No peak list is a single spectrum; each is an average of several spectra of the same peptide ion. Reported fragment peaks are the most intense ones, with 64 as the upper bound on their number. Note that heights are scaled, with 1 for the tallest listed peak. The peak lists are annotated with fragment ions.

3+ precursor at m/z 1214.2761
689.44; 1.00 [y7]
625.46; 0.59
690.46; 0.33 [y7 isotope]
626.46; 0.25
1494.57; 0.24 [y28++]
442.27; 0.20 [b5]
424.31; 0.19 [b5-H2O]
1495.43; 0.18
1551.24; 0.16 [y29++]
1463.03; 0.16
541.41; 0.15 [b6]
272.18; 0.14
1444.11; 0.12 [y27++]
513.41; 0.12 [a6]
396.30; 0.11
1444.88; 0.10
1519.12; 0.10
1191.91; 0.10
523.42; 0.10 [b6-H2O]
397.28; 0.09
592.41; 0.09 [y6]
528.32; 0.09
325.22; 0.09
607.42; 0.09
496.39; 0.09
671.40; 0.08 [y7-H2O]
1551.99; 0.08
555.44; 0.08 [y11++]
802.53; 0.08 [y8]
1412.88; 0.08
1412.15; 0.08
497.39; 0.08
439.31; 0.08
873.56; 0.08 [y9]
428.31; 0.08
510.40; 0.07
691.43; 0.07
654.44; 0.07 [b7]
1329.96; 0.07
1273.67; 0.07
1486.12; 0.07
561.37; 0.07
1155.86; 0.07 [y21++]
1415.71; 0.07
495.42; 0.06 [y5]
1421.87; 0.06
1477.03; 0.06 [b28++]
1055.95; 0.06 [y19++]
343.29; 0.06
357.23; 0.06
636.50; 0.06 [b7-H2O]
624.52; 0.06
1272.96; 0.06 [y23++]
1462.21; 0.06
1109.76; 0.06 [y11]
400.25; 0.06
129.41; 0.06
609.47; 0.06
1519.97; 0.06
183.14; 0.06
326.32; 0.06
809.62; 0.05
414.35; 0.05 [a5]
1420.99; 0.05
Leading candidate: LGVGDVITGGDLYATVFENTLMQHHVALPPGSM[+15.9949]GK
Match confidence: good, 90%
Modifications: oxidation on M33
Monoisotopic mass: 3639.8065 Da
Share of listed intensity explained: 48%
Species: Zea mays
Order not fixed by the main ion series: L1-D5, G9-L12, Y13-A14, T15-V16, F17-H24, H25-V26, G31-K35

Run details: Source organism: Zea mays. Fragmentation type: HCD. Low-resolution MS/MS; allow 0.5 m/z on fragment masses.